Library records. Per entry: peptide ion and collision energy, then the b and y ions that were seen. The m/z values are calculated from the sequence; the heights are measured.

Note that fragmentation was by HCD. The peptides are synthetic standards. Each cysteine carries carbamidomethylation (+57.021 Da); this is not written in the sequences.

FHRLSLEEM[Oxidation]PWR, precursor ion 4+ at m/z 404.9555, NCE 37
175.119=640 = y1
221.121=30 = b3^2
229.629=90 = y3^2
277.664=20 = b4^2
285.135=160 = b2
321.180=160 = b5^2
361.198=320 = y2
377.722=160 = b6^2
387.190=20 = b9^3
441.236=180 = b3
442.243=220 = b7^2
458.251=1000 = y3
506.764=30 = b8^2
554.320=50 = b4
641.352=170 = b5
754.436=150 = b6
883.478=140 = b7
1012.521=10 = b8

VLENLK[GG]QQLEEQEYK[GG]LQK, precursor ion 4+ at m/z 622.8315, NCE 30
147.113=520 = y1
213.160=1000 = b2
275.171=240 = y2
342.202=140 = b3
388.255=630 = y3
397.232=200 = y5^2
456.245=70 = b4
470.267=260 = b7^2
517.267=170 = y11^3
525.783=100 = y7^2
569.329=360 = b5
590.304=210 = y8^2
630.393=580 = y4
654.825=180 = y9^2
678.360=160 = y14^3
711.367=340 = y10^2
759.389=150 = y16^3
793.457=820 = y5
811.467=110 = b6
839.426=180 = y12^2
922.499=650 = y6
939.526=170 = b7
960.495=380 = y13^2
1050.558=430 = y7
1179.600=360 = y8
1308.643=280 = y9

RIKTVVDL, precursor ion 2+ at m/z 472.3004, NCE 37
132.102=490 = y1
247.129=610 = y2
250.171=90 = b4^2
270.192=80 = b2
299.705=190 = b5^2
349.240=60 = b6^2
398.287=290 = b3
406.753=130 = b7^2
499.335=350 = b4
598.404=1000 = b5
697.472=310 = b6
812.499=360 = b7

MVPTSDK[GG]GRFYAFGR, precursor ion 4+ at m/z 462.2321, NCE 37
175.119=180 = y1
231.116=140 = b2
232.140=120 = y2
379.209=210 = y3
450.246=190 = y4
458.743=10 = y7^2
487.254=210 = y8^2
539.271=30 = y13^3
608.323=620 = y9^2
613.309=130 = y5
665.836=150 = y10^2
709.352=710 = y11^2
759.876=1000 = y12^2
760.378=1000 = y6
808.402=30 = y13^2

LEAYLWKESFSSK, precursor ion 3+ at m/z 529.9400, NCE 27
147.113=10 = y1
234.145=20 = y2
243.134=240 = b2
314.171=30 = b3
321.177=20 = y3
406.711=20 = y7^2
468.245=10 = y4
477.234=30 = b4
499.751=60 = y8^2
555.277=40 = y5
556.293=120 = y9^2
637.824=140 = y10^2
673.343=1000 = y11^2
684.320=100 = y6
737.864=610 = y12^2
812.415=100 = y7
998.494=110 = y8
1111.578=30 = y9

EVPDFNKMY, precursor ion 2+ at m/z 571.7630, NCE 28
182.081=90 = y1
229.118=80 = b2
313.122=30 = y2
441.217=20 = y3
457.707=1000 = y7^2
555.260=30 = y4
702.328=70 = y5
817.355=80 = y6
914.408=330 = y7

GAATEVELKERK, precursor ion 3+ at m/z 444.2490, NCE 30
129.066=350 = b2
147.113=60 = y1
200.103=70 = b3
301.151=20 = b4
303.214=70 = y2
337.221=80 = y5^2
401.743=50 = y6^2
432.257=100 = y3
451.277=260 = y7^2
515.798=330 = y8^2
560.352=140 = y4
566.322=710 = y9^2
601.841=1000 = y10^2
673.436=140 = y5
802.478=170 = y6
901.547=90 = y7
1030.589=30 = y8

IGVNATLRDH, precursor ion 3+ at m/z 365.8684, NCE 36
156.077=1000 = y1
171.113=210 = b2
270.648=50 = y4^2
271.104=340 = y2
321.172=140 = y5^2
356.690=150 = y6^2
413.712=70 = y7^2
427.205=280 = y3
540.289=630 = y4
641.337=860 = y5
712.374=560 = y6
826.417=690 = y7

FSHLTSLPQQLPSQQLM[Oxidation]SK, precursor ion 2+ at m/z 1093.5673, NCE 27
372.167=258 = b3
381.180=65 = y3
485.251=194 = b4
494.264=65 = y4
586.298=210 = b5
622.323=48 = y5
673.330=129 = b6
750.381=81 = y6
786.414=548 = b7
934.466=581 = y8
976.517=97 = y17^2
1011.526=48 = b9
1020.515=32 = b18^2
1047.550=97 = y9
1139.584=113 = b10
1175.609=48 = y10
1252.668=290 = b11
1400.720=1000 = y12
1513.804=81 = y13
1600.836=81 = y14
1701.884=145 = y15

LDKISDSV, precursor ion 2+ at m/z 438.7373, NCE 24
118.086=670 = y1
205.118=500 = y2
229.118=390 = b2
320.145=70 = y3
336.682=40 = b6^2
357.213=150 = b3
380.198=190 = b7^2
407.177=70 = y4
470.297=200 = b4
520.261=80 = y5
557.329=150 = b5
648.356=660 = y6
672.356=300 = b6
759.388=570 = b7
763.383=1000 = y7